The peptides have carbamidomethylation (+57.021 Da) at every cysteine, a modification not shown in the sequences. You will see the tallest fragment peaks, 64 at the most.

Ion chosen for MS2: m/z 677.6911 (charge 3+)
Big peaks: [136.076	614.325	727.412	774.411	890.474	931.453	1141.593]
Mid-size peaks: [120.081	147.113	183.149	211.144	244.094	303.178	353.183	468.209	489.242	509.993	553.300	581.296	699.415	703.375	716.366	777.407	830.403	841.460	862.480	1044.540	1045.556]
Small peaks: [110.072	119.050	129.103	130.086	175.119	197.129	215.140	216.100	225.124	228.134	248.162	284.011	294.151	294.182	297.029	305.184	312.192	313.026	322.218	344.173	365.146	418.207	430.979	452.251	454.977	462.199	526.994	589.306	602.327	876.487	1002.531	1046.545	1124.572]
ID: ERTINLYPLTNYTFGTK
Assignment confidence: near certain
Molecular formula: C93H143N23O28; Precursor error: +2.1 ppm; Intensity explained: 69%; Measured neutral mass: 2030.051 Da; Residues the ladder does not order: E1-N5
Peak assignments: imm. F at 120.081 | y(1)-H2O at 129.103 | y(1)-NH3 at 130.086 | imm. Y at 136.076 | y(1) at 147.113 | internal PL-CO at 183.149 | internal TI-H2O at 197.129 | internal PL at 211.144 | internal TI at 215.140 | internal TN at 216.100 | internal IN at 228.134 | y(2) at 248.162 | internal PLT-H2O at 294.182 | y(3) at 305.184 | internal PLT at 312.192 | y(4) at 452.251 | y(5) at 553.300 | b(5) at 614.325 | a(6) at 699.415 | y(6) at 716.366 | b(6) at 727.412 | y(7) at 830.403 | a(7) at 862.480 | b(7) at 890.474 | y(8) at 931.453 | y(9) at 1044.540 | y(10)-NH3 at 1124.572 | y(10) at 1141.593

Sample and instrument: The specimen is from Homo sapiens. Experimental condition: strain: HEK293T; material: cells; method: Q Exactive, data-dependent MS/MS. Method used for fragmentation: HCD.